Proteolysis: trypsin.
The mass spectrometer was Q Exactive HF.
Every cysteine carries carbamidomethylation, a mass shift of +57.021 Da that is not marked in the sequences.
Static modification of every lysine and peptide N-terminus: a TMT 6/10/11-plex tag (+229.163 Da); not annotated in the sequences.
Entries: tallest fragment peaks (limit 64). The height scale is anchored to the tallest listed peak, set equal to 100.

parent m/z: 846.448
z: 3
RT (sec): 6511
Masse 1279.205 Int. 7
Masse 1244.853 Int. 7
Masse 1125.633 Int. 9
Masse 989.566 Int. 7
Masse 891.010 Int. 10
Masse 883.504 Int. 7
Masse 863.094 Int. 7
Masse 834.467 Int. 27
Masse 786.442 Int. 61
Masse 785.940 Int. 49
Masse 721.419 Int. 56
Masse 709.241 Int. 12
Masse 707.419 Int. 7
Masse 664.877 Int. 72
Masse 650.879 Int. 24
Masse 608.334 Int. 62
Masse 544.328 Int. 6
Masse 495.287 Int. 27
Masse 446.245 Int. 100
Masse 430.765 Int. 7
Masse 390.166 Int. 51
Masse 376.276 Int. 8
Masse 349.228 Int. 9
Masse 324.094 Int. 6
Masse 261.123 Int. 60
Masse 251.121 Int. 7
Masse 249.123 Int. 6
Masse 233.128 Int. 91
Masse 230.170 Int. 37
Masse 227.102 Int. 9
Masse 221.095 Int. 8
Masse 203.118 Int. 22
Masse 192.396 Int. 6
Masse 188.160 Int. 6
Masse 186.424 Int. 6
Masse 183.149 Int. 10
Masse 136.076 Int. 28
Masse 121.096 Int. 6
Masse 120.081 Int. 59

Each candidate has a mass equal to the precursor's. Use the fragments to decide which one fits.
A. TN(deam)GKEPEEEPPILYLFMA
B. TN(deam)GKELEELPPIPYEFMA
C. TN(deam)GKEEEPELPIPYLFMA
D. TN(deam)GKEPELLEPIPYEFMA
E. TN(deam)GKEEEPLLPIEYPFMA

Answer: D (TN(deam)GKEPELLEPIPYEFMA). Ion matches (b and y): 6 for A, 8 for B, 5 for C, 11 for D and 8 for E.

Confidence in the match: 98%
Peak labels: 446.25: b2, 233.13: internal PY-28, 664.88: b8^2, 608.33: b7^2, 786.44: b10^2 iso1, 261.12: internal PY, 120.08: imm(F), 721.42: b9^2, 390.17: internal PYE, 785.94: b10^2, 230.17: cleaved tag, 136.08: imm(Y), 834.47: b11^2, 495.29: b5^2, 891.01: b12^2, 227.10: internal EP, 221.10: y2, 989.57: b5, 430.77: b4^2, 544.33: internal GKE